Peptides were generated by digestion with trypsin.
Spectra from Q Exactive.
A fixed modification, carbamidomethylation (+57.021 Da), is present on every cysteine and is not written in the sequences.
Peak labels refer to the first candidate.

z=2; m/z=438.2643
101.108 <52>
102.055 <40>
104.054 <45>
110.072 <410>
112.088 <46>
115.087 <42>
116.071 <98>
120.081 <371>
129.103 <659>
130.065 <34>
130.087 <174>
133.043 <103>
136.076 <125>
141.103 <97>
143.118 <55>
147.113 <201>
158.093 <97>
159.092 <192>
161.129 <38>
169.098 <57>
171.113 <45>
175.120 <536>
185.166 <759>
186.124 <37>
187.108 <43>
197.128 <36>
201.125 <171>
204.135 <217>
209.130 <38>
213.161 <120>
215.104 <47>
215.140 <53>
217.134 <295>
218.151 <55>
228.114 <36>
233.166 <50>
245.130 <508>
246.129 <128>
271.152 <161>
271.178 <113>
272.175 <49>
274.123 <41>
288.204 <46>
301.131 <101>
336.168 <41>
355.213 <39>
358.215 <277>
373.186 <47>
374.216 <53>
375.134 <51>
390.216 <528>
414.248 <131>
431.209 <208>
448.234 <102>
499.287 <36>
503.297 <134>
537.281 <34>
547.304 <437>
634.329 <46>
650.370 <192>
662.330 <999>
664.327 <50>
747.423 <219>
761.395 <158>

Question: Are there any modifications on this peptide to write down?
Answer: No, none.

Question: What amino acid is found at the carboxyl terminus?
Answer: K = lysine.

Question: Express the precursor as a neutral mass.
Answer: 874.514 Da, found by subtracting 1.00728 from the m/z and multiplying the difference by 2.

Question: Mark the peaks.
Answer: 147.113 = y1, 204.135 = y2, 390.216 = y3, 503.297 = y4, 650.370 = y5, 747.423 = y6, 374.216 = y6^2+, 129.103 = y1-H2O, 130.087 = y1-NH3, 186.124 = y2-H2O, 187.108 = y2-NH3, 373.186 = y3-NH3, 209.130 = b2-NH3, 355.213 = b3-H2O, 101.108 = a1, 358.215 = internal PFI, 120.081 = Imm-F, 159.092 = Imm-W

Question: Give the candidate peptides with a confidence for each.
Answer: KPFIWGK - 0.90

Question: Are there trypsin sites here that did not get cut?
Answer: None.